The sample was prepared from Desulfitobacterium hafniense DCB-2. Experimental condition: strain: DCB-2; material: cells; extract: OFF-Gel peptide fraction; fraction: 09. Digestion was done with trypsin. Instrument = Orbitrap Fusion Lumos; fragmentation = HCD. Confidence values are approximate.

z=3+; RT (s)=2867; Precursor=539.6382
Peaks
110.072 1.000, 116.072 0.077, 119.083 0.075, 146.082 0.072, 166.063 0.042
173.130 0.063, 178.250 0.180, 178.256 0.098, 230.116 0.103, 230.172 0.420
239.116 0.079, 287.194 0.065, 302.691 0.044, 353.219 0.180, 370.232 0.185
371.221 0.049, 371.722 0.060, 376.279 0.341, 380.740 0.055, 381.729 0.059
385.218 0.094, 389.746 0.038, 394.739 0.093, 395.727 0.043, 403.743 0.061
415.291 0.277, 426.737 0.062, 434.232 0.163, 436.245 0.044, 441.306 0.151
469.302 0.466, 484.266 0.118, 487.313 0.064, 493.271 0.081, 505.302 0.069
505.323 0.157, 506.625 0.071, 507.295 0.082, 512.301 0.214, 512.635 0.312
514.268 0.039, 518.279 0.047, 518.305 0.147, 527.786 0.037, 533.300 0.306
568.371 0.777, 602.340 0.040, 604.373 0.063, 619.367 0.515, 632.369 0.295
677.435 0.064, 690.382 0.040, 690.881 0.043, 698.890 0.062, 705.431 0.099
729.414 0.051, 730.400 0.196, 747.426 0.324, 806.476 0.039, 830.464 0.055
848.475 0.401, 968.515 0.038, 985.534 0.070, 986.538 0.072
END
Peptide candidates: {"[TMT6plex]-GM[Oxidation]VVHTQNEK[TMT6plex]": "99%"}
Chemical formula: C63[13C]8H119N17[15N]2O21S; Calculated monoisotopic mass: 1615.8758 Da; Share of listed intensity explained: 72%; Protein match: 4Fe-4S ferredoxin, iron-sulphur binding, conserved site (Dhaf_3777, B8FRN3); Order not fixed by the main ion series: none
Assigned peaks: immonium H at 110.072 | int TQ at 230.116 | whole tag at 230.172 | int HT at 239.116 | b1 at 287.194 | b2-CH4SO at 370.232 | y1 at 376.279 | b5 2+ at 385.218 | b6-H2O 2+ at 426.737 | b2 at 434.232 | b3-CH4SO at 469.302 | y6-H2O 2+ at 484.266 | y2-H2O at 487.313 | y6 2+ at 493.271 | a3 at 505.302 | y2 at 505.323 | p-CH4SO 3+ at 518.305 | b3 at 533.300 | b4-CH4SO at 568.371 | y3-NH3 at 602.340 | a4 at 604.373 | y3 at 619.367 | b4 at 632.369 | b5-CH4SO at 705.431 | y4-H2O at 729.414 | y4-NH3 at 730.400 | y4 at 747.426 | b6-CH4SO at 806.476 | y5-H2O at 830.464 | y5 at 848.475 | y6-NH3 at 968.515 | y6 at 985.534 | y6 M+1 at 986.538